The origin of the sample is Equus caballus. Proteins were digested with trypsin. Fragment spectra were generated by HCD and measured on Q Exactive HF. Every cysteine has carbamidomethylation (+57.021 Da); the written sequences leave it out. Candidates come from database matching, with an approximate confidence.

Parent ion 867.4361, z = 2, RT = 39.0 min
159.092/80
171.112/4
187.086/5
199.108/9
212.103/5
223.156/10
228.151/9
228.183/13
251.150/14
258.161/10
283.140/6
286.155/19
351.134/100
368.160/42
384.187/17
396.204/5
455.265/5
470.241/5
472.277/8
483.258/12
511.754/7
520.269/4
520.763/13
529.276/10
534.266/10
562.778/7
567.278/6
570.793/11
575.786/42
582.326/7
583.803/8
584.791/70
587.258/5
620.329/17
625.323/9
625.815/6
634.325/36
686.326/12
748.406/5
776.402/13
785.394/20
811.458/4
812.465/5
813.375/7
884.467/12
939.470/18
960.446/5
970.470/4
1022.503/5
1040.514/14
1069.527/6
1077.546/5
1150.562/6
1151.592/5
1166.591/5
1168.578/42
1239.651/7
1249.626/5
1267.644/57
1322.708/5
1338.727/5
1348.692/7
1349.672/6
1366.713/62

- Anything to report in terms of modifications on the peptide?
  Negative.

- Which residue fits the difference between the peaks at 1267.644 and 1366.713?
  Between the peaks lies a gap of 99.069, matching valine (V), for which the residue mass is 99.068.

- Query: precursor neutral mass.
  The value is 1732.858 Da, the product of (m/z − 1.00728) and 2.

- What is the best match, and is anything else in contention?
  TPNAVVGHYTQVVWY - 99%

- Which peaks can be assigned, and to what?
  imm W (159.092), b11++ (584.791), b13 (1366.713), b12 (1267.644), b11-H2O++ (575.786), y2 (368.160), b11 (1168.578), b12++ (634.325), internal-VW (286.155), b9 (939.470), b4 (384.187), b10 (1040.514), b10++ (520.763), b8 (776.402), b5 (483.258), internal-VW-CO (258.161), b12-H2O++ (625.323), b2 (199.108), b10-H2O++ (511.754), b13-H2O (1348.692), a12 (1239.651), b6 (582.326), b11-H2O (1150.562), b12-NH3++ (625.815), internal-PNA (283.140), b13-NH3 (1349.672), internal-PN (212.103), b9++ (470.241), a8 (748.406), b10-H2O (1022.503), a5 (455.265), b12-H2O (1249.626), a2 (171.112)

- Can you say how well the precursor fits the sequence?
  Calculated m/z: 867.4359; error: +0.2 ppm.

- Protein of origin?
  Cysteine-rich secretory protein 3 (CRISP3, O19010), residues 131 to 145 (not unique: other genes encoding it, 1).

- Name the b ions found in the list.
  b2, b4, b5, b6, b8, b9, b10, b11, b12 and b13.